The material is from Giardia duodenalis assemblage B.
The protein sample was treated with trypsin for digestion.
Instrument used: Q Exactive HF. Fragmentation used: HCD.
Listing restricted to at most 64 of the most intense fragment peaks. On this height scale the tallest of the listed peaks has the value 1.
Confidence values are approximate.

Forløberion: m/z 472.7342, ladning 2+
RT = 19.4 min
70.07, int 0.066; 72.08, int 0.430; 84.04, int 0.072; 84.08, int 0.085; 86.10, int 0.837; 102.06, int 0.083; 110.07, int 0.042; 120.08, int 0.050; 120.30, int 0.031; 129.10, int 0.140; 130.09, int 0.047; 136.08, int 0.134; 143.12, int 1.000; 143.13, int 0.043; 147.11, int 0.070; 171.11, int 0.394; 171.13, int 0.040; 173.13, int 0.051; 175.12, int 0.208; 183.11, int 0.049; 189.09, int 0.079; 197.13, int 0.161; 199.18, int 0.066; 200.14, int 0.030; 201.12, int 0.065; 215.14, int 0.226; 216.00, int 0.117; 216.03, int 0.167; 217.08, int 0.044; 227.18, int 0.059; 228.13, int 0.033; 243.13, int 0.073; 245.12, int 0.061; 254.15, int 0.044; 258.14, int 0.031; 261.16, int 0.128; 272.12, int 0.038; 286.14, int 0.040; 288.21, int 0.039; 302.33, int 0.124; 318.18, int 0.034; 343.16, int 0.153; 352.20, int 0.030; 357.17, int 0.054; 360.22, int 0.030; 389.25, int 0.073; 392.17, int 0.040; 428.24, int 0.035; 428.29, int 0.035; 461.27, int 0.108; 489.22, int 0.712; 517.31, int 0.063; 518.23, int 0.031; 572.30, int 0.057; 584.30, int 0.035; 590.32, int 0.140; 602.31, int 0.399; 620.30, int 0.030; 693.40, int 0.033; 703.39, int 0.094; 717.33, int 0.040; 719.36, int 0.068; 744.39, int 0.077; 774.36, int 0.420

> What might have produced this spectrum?
  AVGDIPGC[Carbamidomethyl]R (prob. 99%)

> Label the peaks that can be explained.
70.07 → P immonium
72.08 → V immonium
86.10 → L/I immonium
143.12 → a2
171.11 → b2
175.12 → y1
200.14 → a3
228.13 → b3
245.12 → y4++
272.12 → internal VGD
286.14 → internal GDI
343.16 → b4
392.17 → y3
489.22 → y4
602.31 → y5
717.33 → y6
774.36 → y7

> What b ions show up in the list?
b2, b3 and b4.

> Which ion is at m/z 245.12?
The annotation at m/z 245.12 is y4++, which stands for the last 4 residues (PGCR), charge 2+.

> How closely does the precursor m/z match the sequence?
The m/z calculates to 472.7346, so the error is -0.7 ppm.

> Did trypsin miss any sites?
None were missed.